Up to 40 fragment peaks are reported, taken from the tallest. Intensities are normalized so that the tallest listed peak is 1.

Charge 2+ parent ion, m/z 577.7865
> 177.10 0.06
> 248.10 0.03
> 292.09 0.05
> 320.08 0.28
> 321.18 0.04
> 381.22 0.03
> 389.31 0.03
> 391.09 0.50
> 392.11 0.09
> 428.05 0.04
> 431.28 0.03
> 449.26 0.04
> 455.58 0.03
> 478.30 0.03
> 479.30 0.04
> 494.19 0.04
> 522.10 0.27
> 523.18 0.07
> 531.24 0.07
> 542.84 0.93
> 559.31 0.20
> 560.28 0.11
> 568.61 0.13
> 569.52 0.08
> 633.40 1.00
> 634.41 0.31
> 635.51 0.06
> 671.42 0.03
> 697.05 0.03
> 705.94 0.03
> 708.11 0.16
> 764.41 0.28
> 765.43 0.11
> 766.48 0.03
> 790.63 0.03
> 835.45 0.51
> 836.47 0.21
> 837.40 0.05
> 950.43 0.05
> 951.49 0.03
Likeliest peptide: (cam)-FDAMPFTLR, high
Modified residues: carbamidomethylation on the N-terminus
Elemental formula: C53H79N13O14S
Monoisotopic mass: 1153.5590 Da
Bonds covered: 5 of 8
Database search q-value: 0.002
Residues whose order the peaks leave open: P5-F6, T7-R9
Matched peaks:
> 177.10 0.06 [a1]
> 248.10 0.03 [n/a]
> 292.09 0.05 [a2]
> 320.08 0.28 [b2]
> 321.18 0.04 [n/a]
> 381.22 0.03 [n/a]
> 389.31 0.03 [y3]
> 391.09 0.50 [b3]
> 392.11 0.09 [b3 M+1]
> 428.05 0.04 [n/a]
> 431.28 0.03 [n/a]
> 449.26 0.04 [n/a]
> 455.58 0.03 [n/a]
> 478.30 0.03 [n/a]
> 479.30 0.04 [n/a]
> 494.19 0.04 [a4]
> 522.10 0.27 [b4]
> 523.18 0.07 [b4 M+1]
> 531.24 0.07 [n/a]
> 542.84 0.93 [n/a]
> 559.31 0.20 [n/a]
> 560.28 0.11 [n/a]
> 568.61 0.13 [precursor-H2O^2]
> 569.52 0.08 [n/a]
> 633.40 1.00 [y5]
> 634.41 0.31 [y5 M+1]
> 635.51 0.06 [n/a]
> 671.42 0.03 [n/a]
> 697.05 0.03 [n/a]
> 705.94 0.03 [n/a]
> 708.11 0.16 [n/a]
> 764.41 0.28 [y6]
> 765.43 0.11 [y6 M+1]
> 766.48 0.03 [n/a]
> 790.63 0.03 [n/a]
> 835.45 0.51 [y7]
> 836.47 0.21 [y7 M+1]
> 837.40 0.05 [n/a]
> 950.43 0.05 [y8]
> 951.49 0.03 [y8 M+1]

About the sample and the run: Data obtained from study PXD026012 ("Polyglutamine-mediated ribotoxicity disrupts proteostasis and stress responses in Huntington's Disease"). Species listed for the study: Homo sapiens and Mus musculus. Sample details: method: CID, ion trap MS/MS peak list (MaxQuant). Enzyme: trypsin. The fragment scans are low resolution (about ±0.5 m/z).